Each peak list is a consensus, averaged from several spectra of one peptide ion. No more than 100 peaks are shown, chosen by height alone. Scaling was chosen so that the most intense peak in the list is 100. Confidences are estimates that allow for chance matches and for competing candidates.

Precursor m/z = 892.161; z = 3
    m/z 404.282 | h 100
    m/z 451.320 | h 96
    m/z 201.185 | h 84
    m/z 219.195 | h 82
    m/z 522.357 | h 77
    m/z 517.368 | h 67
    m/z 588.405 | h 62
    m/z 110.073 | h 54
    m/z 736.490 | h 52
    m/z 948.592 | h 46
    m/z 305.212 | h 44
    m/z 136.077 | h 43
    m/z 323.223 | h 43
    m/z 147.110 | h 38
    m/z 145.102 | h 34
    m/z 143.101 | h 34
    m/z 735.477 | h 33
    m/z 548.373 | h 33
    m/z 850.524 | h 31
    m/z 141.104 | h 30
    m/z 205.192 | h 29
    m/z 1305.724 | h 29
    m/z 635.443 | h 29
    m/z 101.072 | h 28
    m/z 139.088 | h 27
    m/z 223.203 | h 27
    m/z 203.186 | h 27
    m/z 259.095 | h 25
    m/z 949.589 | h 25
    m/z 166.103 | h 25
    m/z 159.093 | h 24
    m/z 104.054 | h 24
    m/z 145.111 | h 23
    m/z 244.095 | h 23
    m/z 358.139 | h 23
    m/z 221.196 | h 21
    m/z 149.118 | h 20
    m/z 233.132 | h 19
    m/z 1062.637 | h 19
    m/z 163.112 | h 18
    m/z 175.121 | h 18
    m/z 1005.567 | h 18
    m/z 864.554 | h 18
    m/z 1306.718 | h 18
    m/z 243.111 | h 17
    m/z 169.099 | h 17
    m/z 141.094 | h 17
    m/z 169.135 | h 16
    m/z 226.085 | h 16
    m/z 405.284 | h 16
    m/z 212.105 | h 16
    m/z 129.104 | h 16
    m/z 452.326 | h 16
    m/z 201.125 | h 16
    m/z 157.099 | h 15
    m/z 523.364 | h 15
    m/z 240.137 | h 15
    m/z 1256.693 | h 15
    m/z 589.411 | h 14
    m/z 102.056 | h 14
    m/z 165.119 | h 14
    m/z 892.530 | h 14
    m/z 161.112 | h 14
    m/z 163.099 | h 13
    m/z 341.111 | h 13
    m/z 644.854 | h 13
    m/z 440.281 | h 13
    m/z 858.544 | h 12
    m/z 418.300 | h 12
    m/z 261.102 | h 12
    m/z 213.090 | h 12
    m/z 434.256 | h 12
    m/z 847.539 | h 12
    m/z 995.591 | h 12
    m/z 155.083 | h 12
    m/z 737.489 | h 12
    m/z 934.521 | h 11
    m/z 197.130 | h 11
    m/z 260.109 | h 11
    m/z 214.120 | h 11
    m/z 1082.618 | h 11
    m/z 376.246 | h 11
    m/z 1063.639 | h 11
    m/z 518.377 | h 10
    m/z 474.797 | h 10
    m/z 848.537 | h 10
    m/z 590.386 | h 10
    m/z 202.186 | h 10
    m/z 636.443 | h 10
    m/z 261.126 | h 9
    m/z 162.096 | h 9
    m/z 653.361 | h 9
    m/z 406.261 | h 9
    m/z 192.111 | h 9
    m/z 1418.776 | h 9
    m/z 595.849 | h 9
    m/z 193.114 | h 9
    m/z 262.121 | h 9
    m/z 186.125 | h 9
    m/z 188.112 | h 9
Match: [iTRAQ8plex]-VIAFNVNQDISSSMQTLAK[iTRAQ8plex]
Conf.: secure, 99%
Molecular formula: C103[13C]14H196N30[15N]2O36S
Monoisotopic mass: 2673.4621 Da
Share of listed intensity explained: 41%
Cleavages seen: 15 of 18
Protein: Sigma-E factor regulatory protein RseB (rseB, P0AFX9)
Protein positions: 185-203
Fragment matches: 451.320 y1 +K[iTRAQ8plex], 522.357 y2 +A, 635.443 y3 +L, 736.490 y4 +T, 864.554 y5 +Q, 995.591 y6 +M, 1082.618 y7 +S, 1256.693 y9 +SS, 404.282 b1 +[iTRAQ8plex]-V, 517.368 b2 +I, 588.405 b3 +A, 735.477 b4 +F, 948.592 b6 +NV, 1062.637 b7 +N, 1305.724 b9 +QD, 1418.776 b10 +I, 847.539 y5-NH3, 358.139 int(NQD), 101.072 imm(Q), 104.054 imm(M), 305.212 cleaved tag, 405.284 b1 13C, 452.326 y1 13C, 518.377 b2 13C, 523.364 y2 13C, 589.411 b3 13C, 636.443 y3 13C, 737.489 y4 13C, 848.537 y5-NH3 13C, 949.589 b6 13C, 1063.639 b7 13C, 1306.718 b9 13C

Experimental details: The sample was taken from Escherichia coli. Fragmentation = HCD.